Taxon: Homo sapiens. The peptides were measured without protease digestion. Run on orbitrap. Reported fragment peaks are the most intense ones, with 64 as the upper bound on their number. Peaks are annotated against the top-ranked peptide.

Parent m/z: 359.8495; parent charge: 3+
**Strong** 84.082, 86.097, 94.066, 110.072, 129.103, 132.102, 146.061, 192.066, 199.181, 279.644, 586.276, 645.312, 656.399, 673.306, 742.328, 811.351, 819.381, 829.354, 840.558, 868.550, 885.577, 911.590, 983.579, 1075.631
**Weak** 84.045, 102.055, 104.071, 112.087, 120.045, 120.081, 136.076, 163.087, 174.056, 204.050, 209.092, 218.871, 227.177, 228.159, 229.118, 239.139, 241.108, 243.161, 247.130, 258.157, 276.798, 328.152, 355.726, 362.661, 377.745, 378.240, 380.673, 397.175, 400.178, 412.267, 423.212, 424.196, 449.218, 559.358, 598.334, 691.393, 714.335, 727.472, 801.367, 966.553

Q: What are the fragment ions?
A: 132.102 (y1 +L), 449.218 (b3 +REY), 586.276 (b4 +H), 673.306 (b5 +S), 380.673 (b6++ +S), 424.196 (b7++ +S), 328.152 (b5-H2O++), 742.328 (b6-H2O), 829.354 (b7-H2O), 258.157 (a2), 645.312 (a5), 84.045 (E-H2O immonium), 86.097 (L/I immonium), 102.055 (E immonium), 110.072 (H immonium), 112.087 (R-NH3 immonium), 136.076 (Y immonium)

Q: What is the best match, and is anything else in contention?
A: REYHSSSVL, 99%